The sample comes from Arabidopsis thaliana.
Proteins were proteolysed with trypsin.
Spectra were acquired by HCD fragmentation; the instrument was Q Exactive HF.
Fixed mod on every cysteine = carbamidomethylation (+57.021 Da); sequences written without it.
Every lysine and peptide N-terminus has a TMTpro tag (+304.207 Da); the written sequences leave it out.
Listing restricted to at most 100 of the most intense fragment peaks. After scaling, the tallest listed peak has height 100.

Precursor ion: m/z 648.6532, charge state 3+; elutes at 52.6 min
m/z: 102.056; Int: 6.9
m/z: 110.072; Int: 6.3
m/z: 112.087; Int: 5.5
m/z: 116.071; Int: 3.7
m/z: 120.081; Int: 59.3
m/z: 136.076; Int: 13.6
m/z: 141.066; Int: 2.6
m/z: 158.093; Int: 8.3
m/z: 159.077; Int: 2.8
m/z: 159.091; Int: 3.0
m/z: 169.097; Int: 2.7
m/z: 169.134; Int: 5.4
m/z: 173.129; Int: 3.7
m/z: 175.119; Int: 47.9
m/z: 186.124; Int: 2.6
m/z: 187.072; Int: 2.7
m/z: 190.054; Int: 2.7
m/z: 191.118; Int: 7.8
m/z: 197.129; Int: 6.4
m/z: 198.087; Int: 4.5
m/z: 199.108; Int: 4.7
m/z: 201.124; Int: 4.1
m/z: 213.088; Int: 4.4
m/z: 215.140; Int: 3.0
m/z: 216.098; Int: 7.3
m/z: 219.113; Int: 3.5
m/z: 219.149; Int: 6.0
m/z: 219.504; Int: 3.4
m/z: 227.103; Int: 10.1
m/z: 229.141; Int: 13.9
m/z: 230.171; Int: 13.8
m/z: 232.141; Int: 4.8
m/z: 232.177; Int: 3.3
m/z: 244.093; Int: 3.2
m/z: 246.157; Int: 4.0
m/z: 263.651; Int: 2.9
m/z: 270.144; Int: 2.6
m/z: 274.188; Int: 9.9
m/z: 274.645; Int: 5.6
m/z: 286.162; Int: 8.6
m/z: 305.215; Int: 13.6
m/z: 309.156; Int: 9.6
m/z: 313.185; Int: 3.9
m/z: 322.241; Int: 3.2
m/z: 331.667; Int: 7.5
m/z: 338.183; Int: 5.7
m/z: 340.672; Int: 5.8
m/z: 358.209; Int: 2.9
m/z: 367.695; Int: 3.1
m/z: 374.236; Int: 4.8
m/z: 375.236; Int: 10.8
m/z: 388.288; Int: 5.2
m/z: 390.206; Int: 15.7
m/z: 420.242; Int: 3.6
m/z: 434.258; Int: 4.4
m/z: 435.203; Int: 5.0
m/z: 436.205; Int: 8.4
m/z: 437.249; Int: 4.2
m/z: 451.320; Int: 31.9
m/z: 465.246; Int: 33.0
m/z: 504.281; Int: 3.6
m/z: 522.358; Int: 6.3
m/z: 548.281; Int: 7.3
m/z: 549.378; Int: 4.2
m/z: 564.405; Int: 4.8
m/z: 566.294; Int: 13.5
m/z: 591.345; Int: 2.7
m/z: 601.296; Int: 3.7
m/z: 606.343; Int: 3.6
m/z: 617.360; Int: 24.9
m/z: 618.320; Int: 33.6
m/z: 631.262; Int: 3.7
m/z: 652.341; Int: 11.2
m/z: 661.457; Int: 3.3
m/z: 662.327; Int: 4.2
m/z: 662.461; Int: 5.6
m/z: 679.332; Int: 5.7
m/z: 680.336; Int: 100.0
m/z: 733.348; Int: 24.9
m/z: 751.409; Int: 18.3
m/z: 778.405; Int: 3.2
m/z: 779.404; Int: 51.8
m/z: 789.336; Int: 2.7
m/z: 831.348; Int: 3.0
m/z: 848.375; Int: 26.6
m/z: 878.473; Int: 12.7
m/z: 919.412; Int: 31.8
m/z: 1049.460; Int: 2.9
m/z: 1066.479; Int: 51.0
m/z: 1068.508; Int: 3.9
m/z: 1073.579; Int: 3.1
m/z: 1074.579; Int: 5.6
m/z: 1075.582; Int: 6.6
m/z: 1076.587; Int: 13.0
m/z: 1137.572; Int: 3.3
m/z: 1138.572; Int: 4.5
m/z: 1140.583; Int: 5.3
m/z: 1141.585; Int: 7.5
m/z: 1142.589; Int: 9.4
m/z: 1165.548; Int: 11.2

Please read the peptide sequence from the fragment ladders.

For the precursor at m/z 648.6532 in charge state 3+, the neutral mass is 1942.938 Da.

From the C-terminus, the y series, with water plus one proton (19.018) as its origin:
y1 175.119: +156.101 = R
y2 274.188: +99.069 = V
y3 375.236: +101.048 = T
y4 504.281: +129.045 = E
y5 618.320: +114.039 = N
y6 733.348: +115.028 = D
y7 848.375: +115.027 = D
y8 919.412: +71.037 = A
y9 1066.479: +147.067 = F
y10 1165.548: +99.069 = V
Gap between the last y ion and the whole peptide (MH+): 778.40 = an unread stretch

b series (read from the N-terminus; start 1.007, a proton):
b1 465.246: +464.239 = C(+57.02) with the terminal +304.21
b2 566.294: +101.048 = T
b3 680.336: +114.042 = N
b4 779.404: +99.068 = V
b5 878.473: +99.069 = V

The peptide comes out as CTNVVFADDNETVR, calculated mass 1942.938 Da.

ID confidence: 0.99
Assignments:
ion	m/z
y1	175.119
y2	274.188
y3	375.236
y4	504.281
y5	618.320
y6	733.348
y7	848.375
y8	919.412
y9	1066.479
y10	1165.548
b1	465.246
b2	566.294
b3	680.336
b4	779.404
b5	878.473
y1-NH3	158.093
y3-NH3	358.209
y5-NH3	601.296
y7-NH3	831.348
y9-NH3	1049.460
b2-H2O	548.281
b3-H2O	662.327
a1	437.249
a3	652.341
a4	751.409
int AD-CO	159.077
int TV-CO	173.129
int AD	187.072
int FA-CO	191.118
int TN-H2O	198.087
int TV	201.124
int TN	216.098
int FA	219.113
int NE	244.093
int NVV	313.185
immonium E	102.056
immonium R-NH3	112.087
immonium F	120.081
intact tag	305.215